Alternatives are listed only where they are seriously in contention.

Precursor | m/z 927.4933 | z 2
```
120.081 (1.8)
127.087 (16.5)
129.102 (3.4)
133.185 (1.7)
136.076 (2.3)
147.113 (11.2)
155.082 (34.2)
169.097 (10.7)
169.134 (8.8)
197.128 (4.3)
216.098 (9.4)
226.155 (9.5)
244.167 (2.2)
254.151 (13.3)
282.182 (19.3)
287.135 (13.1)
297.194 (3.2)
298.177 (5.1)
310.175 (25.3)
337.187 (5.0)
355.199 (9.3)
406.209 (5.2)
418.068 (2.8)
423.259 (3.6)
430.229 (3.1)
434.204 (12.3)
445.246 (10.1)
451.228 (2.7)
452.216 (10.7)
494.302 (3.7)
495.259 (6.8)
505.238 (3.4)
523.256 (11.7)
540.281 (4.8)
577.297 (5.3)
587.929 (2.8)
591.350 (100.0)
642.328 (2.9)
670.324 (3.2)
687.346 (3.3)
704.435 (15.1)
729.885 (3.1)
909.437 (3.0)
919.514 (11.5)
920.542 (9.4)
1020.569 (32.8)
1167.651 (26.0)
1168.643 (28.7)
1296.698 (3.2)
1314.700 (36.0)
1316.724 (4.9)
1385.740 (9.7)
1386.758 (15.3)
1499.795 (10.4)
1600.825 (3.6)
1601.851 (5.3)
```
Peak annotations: 120.08 = Imm-F; 127.09 = a2; 129.10 = y1-H2O; 136.08 = Imm-Y; 147.11 = y1; 155.08 = b2; 169.10 = int PA; 169.13 = int PV-CO; 197.13 = int PV; 216.10 = int TN; 226.16 = a3; 254.15 = b3; 282.18 = int LPA; 287.14 = int TNA; 298.18 = int PVT; 310.18 = y2; 337.19 = b4-H2O; 355.20 = b4; 423.26 = y3; 430.23 = int TTNL; 434.20 = int TNAF; 445.25 = int PAIY; 451.23 = b5-H2O; 452.22 = b5-NH3; 494.30 = y4; 523.26 = b6-NH3; 540.28 = b6; 591.35 = y5; 670.32 = b7-NH3; 687.35 = b7; 704.44 = y6; 919.51 = y8; 1020.57 = y9; 1167.65 = y10; 1296.70 = y11-H2O; 1314.70 = y11; 1385.74 = y12; 1499.80 = y13; 1600.83 = y14
Leading candidate: GPVTNAFFTTNLPAIYK
Posterior probability: 99%
Elemental formula: C88H132N20O24; Theoretical neutral mass: 1852.9723 Da; Precursor error: -0.2 ppm; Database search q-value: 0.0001; Source protein: WD repeat-containing protein 18 (LOC113499888, A0A7E5W6N1); Residues: 319-335; Order taken from the database: G1-P2, T10-N11

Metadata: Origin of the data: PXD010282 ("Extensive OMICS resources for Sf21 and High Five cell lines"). The study covers Spodoptera frugiperda and Trichoplusia ni. Sample details: strain: High Five; material: cells; extract: tryptic peptides, high pH reversed-phase prefractionated; method: MaxQuant Andromeda peak list, HCD FTMS. Cleavage enzyme: trypsin. Multiply charged fragments may be listed at their singly charged m/z, since the data were charge-deconvoluted.